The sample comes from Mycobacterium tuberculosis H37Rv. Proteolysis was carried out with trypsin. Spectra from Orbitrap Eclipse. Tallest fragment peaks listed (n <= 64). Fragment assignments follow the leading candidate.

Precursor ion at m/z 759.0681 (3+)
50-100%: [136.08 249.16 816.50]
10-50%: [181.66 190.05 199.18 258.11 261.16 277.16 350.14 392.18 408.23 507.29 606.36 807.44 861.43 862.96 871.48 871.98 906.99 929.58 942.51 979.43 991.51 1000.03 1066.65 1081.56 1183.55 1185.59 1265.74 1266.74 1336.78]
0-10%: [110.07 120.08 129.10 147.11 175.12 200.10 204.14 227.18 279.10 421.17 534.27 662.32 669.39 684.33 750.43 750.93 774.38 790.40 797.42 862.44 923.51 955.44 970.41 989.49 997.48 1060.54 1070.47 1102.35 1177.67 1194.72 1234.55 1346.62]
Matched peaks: 110.07 H immonium; 120.08 F immonium; 129.10 y1-H2O; 136.08 Y immonium; 147.11 y1; 200.10 int(AQ); 204.14 y2; 249.16 a2; 258.11 int(DAA); 261.16 y3; 277.16 b2; 279.10 int(YD); 350.14 int(YDA); 392.18 b3; 408.23 y4; 421.17 int(YDAA); 507.29 y5; 606.36 y6; 662.32 b6; 750.43 y14++; 750.93 y14++ iso1; 807.44 y15++; 816.50 y8; 862.96 y16-NH3++; 871.48 y16++; 871.98 y16++ iso1; 906.99 y17++; 929.58 y9; 942.51 y18++; 991.51 y19-NH3++; 1000.03 y19++; 1066.65 y10; 1081.56 y20++; 1177.67 y11-NH3; 1265.74 y12; 1266.74 y12 iso1; 1336.78 y13; 1346.62 b12
Putative IDs: {"IYDAAQNYAAQHIPLVVFGGK": "99%"}
Mods: none | Calculated monoisotopic mass: 2274.1797 Da | Precursor error: +1.2 ppm | Explained intensity: 77% | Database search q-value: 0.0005 | Source protein: Aconitate hydratase A (acn, O53166) | Cleavage: one end was not made by the enzyme | Residues the ladder does not order: A10-Q11, P14-L15